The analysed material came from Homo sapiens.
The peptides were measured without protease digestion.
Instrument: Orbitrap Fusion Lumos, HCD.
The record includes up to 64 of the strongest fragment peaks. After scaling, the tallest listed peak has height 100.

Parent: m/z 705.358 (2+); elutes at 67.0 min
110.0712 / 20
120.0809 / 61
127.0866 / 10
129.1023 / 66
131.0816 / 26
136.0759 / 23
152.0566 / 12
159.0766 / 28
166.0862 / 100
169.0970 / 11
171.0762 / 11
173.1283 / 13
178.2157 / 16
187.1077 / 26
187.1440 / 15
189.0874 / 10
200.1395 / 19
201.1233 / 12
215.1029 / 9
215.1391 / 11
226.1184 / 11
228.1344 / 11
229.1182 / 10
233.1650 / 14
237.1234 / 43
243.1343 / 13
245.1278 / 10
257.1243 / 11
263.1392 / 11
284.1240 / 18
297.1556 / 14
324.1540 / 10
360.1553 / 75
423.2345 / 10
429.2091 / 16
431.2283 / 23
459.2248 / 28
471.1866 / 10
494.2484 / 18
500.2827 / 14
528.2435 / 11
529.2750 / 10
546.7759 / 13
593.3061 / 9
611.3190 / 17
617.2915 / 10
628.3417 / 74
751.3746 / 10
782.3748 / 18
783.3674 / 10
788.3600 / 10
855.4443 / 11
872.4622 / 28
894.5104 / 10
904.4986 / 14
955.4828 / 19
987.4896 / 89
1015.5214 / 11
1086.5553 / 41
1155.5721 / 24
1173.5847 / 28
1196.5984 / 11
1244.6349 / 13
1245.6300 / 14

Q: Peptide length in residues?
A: Residue count: 13.

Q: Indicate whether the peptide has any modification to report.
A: No, nothing to report.

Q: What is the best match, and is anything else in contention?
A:
- AKATQQPFDVSAF, 0.99

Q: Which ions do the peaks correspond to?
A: 120.0809 = Imm-F, 131.0816 = int(SA-28), 159.0766 = int(SA), 166.0862 = y1, 169.0970 = int(VS-18), 187.1077 = int(VS), 200.1395 = b2, 215.1029 = int(DV), 226.1184 = int(QP), 237.1234 = y2, 245.1278 = int(PF), 257.1243 = int(QQ), 324.1540 = y3, 360.1553 = int(PFD), 429.2091 = int(ATQQ), 459.2248 = int(PFDV), 494.2484 = b9^2, 500.2827 = b5, 611.3190 = b6-17, 617.2915 = int(PFDVSA), 628.3417 = b6, 782.3748 = y7, 855.4443 = b8-17, 872.4622 = b8, 987.4896 = b9, 1086.5553 = b10, 1155.5721 = b11-18, 1173.5847 = b11, 1244.6349 = b12, 1245.6300 = b12 13C

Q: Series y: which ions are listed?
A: y1, y2, y3 and y7.

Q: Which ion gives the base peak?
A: You are looking at y1 at m/z 166.0862, which corresponds to the last residue (F), charge 1+.

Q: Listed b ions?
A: b2, b5, b6, b8, b9, b10, b11 and b12.

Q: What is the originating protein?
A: Cytochrome b-c1 complex subunit 2, mitochondrial (UQCRC2, P22695), residues 314 to 326.